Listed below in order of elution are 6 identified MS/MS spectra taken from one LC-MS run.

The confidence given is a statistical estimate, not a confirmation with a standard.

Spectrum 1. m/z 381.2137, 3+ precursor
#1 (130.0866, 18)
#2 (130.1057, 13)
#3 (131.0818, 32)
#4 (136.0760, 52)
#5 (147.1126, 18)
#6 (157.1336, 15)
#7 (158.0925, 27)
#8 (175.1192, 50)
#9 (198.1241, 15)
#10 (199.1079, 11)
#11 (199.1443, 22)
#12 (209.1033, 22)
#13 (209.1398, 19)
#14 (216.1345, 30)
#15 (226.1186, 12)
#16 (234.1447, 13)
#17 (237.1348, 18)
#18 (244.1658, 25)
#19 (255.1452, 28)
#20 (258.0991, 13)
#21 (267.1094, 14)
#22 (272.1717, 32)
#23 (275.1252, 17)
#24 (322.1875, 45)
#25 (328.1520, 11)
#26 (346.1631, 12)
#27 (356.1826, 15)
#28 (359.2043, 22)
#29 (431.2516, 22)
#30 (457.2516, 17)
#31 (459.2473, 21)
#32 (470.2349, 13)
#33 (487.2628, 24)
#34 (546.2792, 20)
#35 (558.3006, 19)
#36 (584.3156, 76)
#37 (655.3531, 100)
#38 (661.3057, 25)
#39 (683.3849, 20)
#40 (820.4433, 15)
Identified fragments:
mz,ion
175.12,y1
272.17,y2
359.20,y3
487.26,y4
584.32,y5
683.38,y6
820.44,y7
322.19,b3
459.25,b4
158.09,y1-NH3
255.15,y2-NH3
470.23,y4-NH3
157.13,a2
431.25,a4
346.16,internal-AHH
First choice: LAHHVPQSPR [near certain]
Modifications: none
Molecular formula: C50H80N18O13
Monoisotopic mass: 1140.6152 Da
Share of listed intensity explained: 42%

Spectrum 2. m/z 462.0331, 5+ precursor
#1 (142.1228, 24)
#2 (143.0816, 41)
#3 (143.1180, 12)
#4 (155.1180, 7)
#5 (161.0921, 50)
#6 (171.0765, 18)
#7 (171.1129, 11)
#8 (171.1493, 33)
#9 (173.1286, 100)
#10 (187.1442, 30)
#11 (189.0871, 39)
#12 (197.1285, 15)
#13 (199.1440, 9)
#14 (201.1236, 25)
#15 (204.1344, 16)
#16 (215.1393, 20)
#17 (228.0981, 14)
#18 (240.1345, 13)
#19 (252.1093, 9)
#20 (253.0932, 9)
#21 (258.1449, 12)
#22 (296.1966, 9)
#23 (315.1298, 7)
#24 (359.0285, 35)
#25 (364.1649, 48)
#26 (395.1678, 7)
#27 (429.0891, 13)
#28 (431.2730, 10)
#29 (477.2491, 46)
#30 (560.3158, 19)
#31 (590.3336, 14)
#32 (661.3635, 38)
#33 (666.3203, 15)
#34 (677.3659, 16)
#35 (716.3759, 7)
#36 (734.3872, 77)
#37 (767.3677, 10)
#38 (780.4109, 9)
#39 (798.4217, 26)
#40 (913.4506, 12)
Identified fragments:
mz,ion
431.27,y3
560.32,y4
661.36,y5
798.42,y6
913.45,y7
215.14,b2
780.41,y6-H2O
197.13,b2-H2O
296.20,b3-H2O
187.14,a2
395.17,internal-AGEH
First choice: ITVVAGEHNTEEIDHTEQKR [very likely]
Modifications: none
Molecular formula: C96H156N30O36
Monoisotopic mass: 2305.1299 Da
Share of listed intensity explained: 21%
Probable co-eluting peptide: STGSIIC[Carbamidomethyl]GK [z=2] - b2 189.09, y2 204.13, y3 364.16, y4 477.25, y5 590.33, y6 677.37, y7 734.39

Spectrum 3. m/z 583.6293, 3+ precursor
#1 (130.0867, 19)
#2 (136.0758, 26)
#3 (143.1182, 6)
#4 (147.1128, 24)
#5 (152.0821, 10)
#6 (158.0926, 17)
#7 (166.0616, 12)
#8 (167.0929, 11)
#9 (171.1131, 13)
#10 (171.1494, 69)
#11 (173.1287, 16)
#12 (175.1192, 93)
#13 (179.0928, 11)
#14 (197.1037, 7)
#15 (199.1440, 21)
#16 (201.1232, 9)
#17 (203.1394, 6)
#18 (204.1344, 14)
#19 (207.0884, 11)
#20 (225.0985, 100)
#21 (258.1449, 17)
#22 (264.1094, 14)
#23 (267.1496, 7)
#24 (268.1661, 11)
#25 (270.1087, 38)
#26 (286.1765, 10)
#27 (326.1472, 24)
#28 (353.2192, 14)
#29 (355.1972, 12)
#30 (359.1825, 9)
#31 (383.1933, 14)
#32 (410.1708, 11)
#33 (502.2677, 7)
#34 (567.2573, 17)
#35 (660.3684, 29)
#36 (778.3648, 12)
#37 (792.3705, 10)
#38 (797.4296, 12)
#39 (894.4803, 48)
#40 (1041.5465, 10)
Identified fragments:
mz,ion
175.12,y1
660.37,y6
797.43,y7
894.48,y8
1041.55,y9
225.10,b2
326.15,b3
158.09,y1-NH3
207.09,b2-H2O
197.10,a2
171.15,internal-VV-CO
173.13,internal-TV-CO
199.14,internal-VV
201.12,internal-TV
270.11,internal-PGD
383.19,internal-PGDL
First choice: SHTPGDLFPHGETVVR [very likely]
Modifications: none
Molecular formula: C77H117N23O24
Monoisotopic mass: 1747.8642 Da
Share of listed intensity explained: 63%

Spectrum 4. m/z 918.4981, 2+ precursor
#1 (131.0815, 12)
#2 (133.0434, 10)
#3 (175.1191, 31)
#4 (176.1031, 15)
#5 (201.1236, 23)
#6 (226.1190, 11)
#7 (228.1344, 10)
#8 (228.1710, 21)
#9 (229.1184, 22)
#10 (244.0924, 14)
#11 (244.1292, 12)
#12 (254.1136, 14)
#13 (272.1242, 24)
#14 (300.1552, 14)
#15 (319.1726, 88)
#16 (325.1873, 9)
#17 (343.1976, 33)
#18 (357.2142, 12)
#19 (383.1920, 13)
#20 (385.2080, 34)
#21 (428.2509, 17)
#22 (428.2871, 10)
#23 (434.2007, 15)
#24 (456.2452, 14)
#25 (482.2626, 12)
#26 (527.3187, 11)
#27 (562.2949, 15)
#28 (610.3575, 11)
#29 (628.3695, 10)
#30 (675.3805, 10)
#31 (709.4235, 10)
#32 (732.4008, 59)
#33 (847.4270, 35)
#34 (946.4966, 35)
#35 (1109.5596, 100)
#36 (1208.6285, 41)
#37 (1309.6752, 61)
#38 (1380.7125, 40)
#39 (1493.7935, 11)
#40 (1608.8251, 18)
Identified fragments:
mz,ion
175.12,y1
319.17,y3
434.20,y4
562.29,y5
732.40,y7
847.43,y8
946.50,y9
1109.56,y10
1208.63,y11
1309.68,y12
1380.71,y13
1493.79,y14
1608.83,y15
228.17,b2
343.20,b3
527.32,b5
628.37,b6
325.19,b3-H2O
610.36,b6-H2O
709.42,b7-H2O
201.12,internal-TV
229.12,internal-DL
244.13,internal-KD
300.16,internal-DLA
357.21,internal-KDL
385.21,internal-VDAV
428.25,internal-KDLA
First choice: VKDLATVYVDAVKDSGR [near certain]
Modifications: none
Molecular formula: C80H134N22O27
Monoisotopic mass: 1834.9789 Da
Share of listed intensity explained: 83%

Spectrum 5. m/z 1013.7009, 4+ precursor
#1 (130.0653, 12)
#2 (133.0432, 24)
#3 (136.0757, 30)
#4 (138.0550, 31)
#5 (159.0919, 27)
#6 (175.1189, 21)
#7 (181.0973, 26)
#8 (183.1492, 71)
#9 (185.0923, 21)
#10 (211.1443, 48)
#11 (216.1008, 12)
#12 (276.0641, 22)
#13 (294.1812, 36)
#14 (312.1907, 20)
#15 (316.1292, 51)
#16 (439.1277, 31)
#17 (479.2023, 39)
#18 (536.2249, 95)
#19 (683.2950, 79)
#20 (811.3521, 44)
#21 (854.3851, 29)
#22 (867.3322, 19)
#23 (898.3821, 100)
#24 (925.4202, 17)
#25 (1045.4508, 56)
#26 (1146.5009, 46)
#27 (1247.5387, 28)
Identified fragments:
mz,ion
175.12,y1
479.20,y4
536.22,y5
683.30,y6
811.35,y7
898.38,y8
1045.45,y9
1146.50,y10
1247.54,y11
316.13,b2
867.33,b6
183.15,internal-PL-CO
211.14,internal-PL
276.06,internal-C[Carbamidomethyl]D
294.18,internal-PLT-H2O
312.19,internal-PLT
439.13,internal-YC[Carbamidomethyl]D
133.04,C(cam) immonium
136.08,Y immonium
159.09,W immonium
First choice: WEYC[Carbamidomethyl]DISAC[Carbamidomethyl]SALDVAGPKEDPTEPLTTFSQFGSC[Carbamidomethyl]GR [very likely]
Modifications: carbamidomethylation on C4, carbamidomethylation on C9 and carbamidomethylation on C34
Molecular formula: C174H259N45O61S3
Monoisotopic mass: 4050.7710 Da
Share of listed intensity explained: 86%

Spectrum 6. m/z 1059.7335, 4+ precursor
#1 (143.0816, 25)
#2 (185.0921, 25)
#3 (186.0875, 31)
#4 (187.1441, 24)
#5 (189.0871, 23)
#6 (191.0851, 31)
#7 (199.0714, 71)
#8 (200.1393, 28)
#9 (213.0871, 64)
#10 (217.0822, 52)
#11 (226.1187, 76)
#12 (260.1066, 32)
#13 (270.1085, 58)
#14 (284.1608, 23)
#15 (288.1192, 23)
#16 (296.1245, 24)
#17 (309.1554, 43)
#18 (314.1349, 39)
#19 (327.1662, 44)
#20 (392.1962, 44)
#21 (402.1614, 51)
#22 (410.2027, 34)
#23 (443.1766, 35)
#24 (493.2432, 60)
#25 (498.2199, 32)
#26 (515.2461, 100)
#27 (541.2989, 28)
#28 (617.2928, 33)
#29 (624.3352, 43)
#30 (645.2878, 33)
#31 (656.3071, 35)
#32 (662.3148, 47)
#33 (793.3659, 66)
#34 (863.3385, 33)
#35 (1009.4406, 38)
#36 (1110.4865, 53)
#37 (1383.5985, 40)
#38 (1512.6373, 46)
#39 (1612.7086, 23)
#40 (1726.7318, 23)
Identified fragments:
mz,ion
392.20,y4
493.24,y5
656.31,y6
793.37,y7
1009.44,y9
1110.49,y10
1383.60,y12
1512.64,y13
1726.73,y15
217.08,b2
288.12,b3
402.16,b4
515.25,b5
662.31,b6
199.07,b2-H2O
270.11,b3-H2O
498.22,b5-NH3
645.29,b6-NH3
189.09,a2
185.09,internal-PD-CO
186.09,internal-AN
213.09,internal-PD
226.12,internal-PQ
260.11,internal-MQ
296.12,internal-PDT-H2O
309.16,internal-PQT-H2O
314.13,internal-PDT
327.17,internal-PQT
443.18,internal-PDTE
541.30,internal-PQTTL
First choice: DTANLFPQTTLTLSMQPDTEGTFDVEC[Carbamidomethyl]LTTDHYTGGMK [very likely]
Modifications: carbamidomethylation on C27
Molecular formula: C181H279N45O66S3
Monoisotopic mass: 4234.9021 Da
Share of listed intensity explained: 82%

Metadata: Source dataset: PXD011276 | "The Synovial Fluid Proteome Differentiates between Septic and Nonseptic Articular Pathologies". The sample material stems from Equus caballus. Experimental condition: material: synovial fluid; health: osteochondrosis; extract: ProteoMiner low-abundance protein enrichment, on-bead tryptic digest. Proteolysis: trypsin. Acquisition was done on Q Exactive.